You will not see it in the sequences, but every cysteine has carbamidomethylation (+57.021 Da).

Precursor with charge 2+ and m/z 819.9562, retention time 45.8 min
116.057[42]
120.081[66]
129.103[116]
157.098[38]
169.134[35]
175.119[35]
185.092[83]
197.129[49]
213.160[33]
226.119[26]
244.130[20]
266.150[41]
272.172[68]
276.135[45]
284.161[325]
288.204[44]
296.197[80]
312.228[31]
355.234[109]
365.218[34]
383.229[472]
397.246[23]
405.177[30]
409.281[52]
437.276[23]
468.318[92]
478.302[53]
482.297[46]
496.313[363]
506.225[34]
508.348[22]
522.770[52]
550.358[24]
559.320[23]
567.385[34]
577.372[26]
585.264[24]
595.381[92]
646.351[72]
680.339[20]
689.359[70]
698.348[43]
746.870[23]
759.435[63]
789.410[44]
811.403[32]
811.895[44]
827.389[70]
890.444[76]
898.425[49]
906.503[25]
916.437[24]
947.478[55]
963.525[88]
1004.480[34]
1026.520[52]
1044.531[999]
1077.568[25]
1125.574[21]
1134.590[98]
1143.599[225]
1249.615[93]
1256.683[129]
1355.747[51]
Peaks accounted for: [(789.410, "y8"), (947.478, "y10"), (1044.531, "y11"), (522.770, "y11 2+"), (1143.599, "y12"), (1256.683, "y13"), (1355.747, "y14"), (185.092, "b2"), (284.161, "b3"), (383.229, "b4"), (496.313, "b5"), (595.381, "b6"), (129.103, "y1-H2O"), (1026.520, "y11-H2O"), (266.150, "b3-H2O"), (365.218, "b4-H2O"), (478.302, "b5-H2O"), (577.372, "b6-H2O"), (157.098, "a2"), (355.234, "a4"), (468.318, "a5"), (567.385, "a6"), (169.134, "internal-PV-CO"), (197.129, "internal-PV"), (213.160, "internal-VI"), (296.197, "internal-PVV"), (312.228, "internal-VVI"), (409.281, "internal-PVVI"), (508.348, "internal-PVVIV")]
Rank 1: SPVVIVPGTGGSQLEAK
Conf.: firm
Elemental formula: C72H123N19O24; Calculated mass: 1637.8988 Da; Intensity explained: 71%; Bond coverage: 7 of 16; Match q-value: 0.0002; Source protein: Group XV phospholipase A2-like (LOC116306941, A0A6P8J4M4); Residues: 39-55; Stretches of unproven order: S1-P2, G8-T9, G10-K17

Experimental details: Source organism: Actinia fragacea. enzyme=trypsin. The fragmentation method was HCD, and the measurements were made on Q Exactive HF.